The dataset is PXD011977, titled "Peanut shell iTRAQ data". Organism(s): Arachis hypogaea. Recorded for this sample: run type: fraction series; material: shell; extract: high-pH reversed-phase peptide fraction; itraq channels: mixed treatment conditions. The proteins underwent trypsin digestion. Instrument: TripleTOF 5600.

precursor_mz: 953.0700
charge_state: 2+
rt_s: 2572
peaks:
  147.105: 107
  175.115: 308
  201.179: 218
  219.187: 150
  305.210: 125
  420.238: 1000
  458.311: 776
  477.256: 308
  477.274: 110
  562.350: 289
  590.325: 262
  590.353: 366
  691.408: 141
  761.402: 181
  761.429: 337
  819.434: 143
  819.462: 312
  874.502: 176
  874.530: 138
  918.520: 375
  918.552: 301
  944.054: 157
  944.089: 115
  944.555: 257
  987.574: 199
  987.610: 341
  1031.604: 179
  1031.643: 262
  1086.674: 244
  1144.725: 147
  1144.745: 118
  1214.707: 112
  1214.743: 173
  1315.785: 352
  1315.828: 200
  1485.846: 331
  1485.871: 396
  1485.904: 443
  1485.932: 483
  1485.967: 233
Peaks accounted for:
m/z 420.238: b1
m/z 458.311: y4
m/z 1485.871: y14
m/z 918.520: b6
m/z 590.353: b3
m/z 819.462: b5
m/z 477.256: b2
m/z 562.350: a3
m/z 944.555: p-NH3++
m/z 987.574: y9
m/z 761.402: y7
m/z 1031.604: b7
m/z 874.502: y8
m/z 944.054: p-H2O++
m/z 305.210: intact tag
m/z 1214.707: y11
Candidate: [+304.2054]-DGLTQVLISTDVLAR (almost certain, 99%)
PTMs: an iTRAQ 8-plex tag on the N-terminus
Elemental formula: C76[13C]7H145N22[15N]O27
Matched intensity: 48%
Bonds covered: 9 of 14
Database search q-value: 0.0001
Observed mass: 1904.125 Da
Order not shown by the fragments: S9-D11, V12-R15